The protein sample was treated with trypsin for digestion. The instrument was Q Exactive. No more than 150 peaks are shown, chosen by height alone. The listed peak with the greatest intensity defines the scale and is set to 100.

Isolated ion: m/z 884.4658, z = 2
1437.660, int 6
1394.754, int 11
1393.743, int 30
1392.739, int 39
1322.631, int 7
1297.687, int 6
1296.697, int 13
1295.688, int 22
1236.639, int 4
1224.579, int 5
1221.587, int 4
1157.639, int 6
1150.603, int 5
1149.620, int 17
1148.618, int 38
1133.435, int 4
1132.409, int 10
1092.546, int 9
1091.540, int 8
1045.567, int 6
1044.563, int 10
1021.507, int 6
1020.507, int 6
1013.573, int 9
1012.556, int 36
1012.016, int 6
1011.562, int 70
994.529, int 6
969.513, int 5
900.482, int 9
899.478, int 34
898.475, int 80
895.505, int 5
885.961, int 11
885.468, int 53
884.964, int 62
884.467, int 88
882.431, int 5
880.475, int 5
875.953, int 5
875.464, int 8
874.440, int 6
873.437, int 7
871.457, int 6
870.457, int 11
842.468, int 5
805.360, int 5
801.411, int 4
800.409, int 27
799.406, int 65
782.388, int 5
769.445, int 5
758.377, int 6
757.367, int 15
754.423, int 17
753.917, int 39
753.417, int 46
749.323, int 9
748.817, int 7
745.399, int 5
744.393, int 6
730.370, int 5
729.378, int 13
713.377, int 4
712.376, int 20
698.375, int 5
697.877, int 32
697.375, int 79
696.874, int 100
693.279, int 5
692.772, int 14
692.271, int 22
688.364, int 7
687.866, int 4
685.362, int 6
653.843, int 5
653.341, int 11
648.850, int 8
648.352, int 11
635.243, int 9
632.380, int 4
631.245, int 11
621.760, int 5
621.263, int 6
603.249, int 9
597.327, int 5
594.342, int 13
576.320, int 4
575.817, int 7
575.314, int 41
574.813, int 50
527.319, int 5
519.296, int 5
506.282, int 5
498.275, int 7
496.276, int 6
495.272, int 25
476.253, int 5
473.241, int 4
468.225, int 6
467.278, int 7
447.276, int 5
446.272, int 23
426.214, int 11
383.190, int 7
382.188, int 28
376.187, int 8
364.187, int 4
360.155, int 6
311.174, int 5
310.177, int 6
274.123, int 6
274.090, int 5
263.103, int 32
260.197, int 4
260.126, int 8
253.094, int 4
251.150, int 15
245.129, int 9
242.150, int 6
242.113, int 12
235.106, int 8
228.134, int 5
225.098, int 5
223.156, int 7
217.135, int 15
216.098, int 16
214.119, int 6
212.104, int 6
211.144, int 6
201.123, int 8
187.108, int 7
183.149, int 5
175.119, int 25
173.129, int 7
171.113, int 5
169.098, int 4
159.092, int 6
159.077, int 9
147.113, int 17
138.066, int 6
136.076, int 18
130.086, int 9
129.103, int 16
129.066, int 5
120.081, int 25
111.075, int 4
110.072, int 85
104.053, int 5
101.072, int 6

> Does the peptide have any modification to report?
Negative.

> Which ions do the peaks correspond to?
110.072 (imm H), 111.075 (imm H iso1), 120.081 (imm F), 169.098 (VS-H2O internal), 171.113 (GL internal), 175.119 (y1+), 183.149 (IP-CO internal), 187.108 (VS internal), 211.144 (IP internal), 217.135 (PF-CO internal), 223.156 (HL-CO internal), 225.098 (SH internal), 235.106 (a2+), 245.129 (PF internal), 251.150 (HL internal), 263.103 (b2+), 376.187 (b3+), 382.188 (PFH internal), 383.190 (PFH internal iso1), 446.272 (y4+), 447.276 (y4+ iso1), 473.241 (b4+), 495.272 (IPFH internal), 496.276 (IPFH internal iso1), 506.282 (y9++), 574.813 (y10++), 575.314 (y10++ iso1), 575.817 (y10++ iso2), 576.320 (y10++ iso3), 594.342 (PFHLV internal), 648.352 (y11++), 648.850 (y11++ iso1), 687.866 (y12-H2O++), 688.364 (y12-NH3++), 696.874 (y12++), 697.375 (y12++ iso1), 697.877 (y12++ iso2), 698.375 (y12++ iso3), 712.376 (y6+), 713.377 (y6+ iso1), 753.417 (y13++), 753.917 (y13++ iso1), 754.423 (y13++ iso2), 757.367 (b6+), 758.377 (b6+ iso1), 799.406 (y7+), 800.409 (y7+ iso1), 801.411 (y7+ iso2), 870.457 (b7+), 871.457 (b7+ iso1), 875.464 (parent-H2O++), 875.953 (parent-NH3++), 884.467 (parent++), 884.964 (parent++ iso1), 885.468 (parent++ iso2), 898.475 (y8+), 899.478 (y8+ iso1), 900.482 (y8+ iso2), 969.513 (b8+), 994.529 (y9-NH3+), 1011.562 (y9+), 1148.618 (y10+), 1149.620 (y10+ iso1), 1295.688 (y11+), 1296.697 (y11+ iso1), 1392.739 (y12+), 1393.743 (y12+ iso1), 1394.754 (y12+ iso2)

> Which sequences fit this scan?
1) FDIPFHLVSHEGLTR [0.99]

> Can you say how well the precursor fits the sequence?
Referenced to the computed m/z of 884.4625, the error is +3.8 ppm.

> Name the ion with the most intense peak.
The peak at m/z 696.874 comes from y12++, that is, the last 12 residues (PFHLVSHEGLTR), charge 2+.

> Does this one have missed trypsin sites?
It has none.

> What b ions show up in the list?
b2, b3, b4, b6, b7 and b8.